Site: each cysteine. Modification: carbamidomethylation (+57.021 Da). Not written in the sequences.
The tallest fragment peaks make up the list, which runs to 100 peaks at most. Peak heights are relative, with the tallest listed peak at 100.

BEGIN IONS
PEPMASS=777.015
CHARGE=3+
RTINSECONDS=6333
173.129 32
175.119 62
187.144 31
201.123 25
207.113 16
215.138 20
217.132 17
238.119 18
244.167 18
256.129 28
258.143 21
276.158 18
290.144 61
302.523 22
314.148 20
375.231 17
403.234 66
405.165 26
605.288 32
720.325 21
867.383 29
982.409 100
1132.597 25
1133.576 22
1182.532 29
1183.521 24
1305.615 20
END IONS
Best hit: QDEIGTPFCVTVDFDSLDDR (fairly high, 90%)
Modifications: only the fixed ones
Elemental formula: C99H149N25O38S
Calculated mass: 2328.0216 Da
Share of listed intensity explained: 51%
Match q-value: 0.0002
Protein: Glycine--tRNA ligase (NMQ05_16380, A0ACD4B4R8)
Position in protein: 411-430
Neutral mass: 2328.023 Da
Assignments:
173.129 → internal VT-CO
175.119 → y1
201.123 → internal VT
238.119 → internal GTP-H2O
256.129 → internal GTP
290.144 → y2
605.288 → y5
867.383 → y7
982.409 → y8
1182.532 → y10

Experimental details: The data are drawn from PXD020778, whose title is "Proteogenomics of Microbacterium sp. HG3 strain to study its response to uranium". Sample: Microbacterium sp. Recorded for this sample: strain: HG3. The protease here was trypsin. Spectrometer: Q Exactive HF.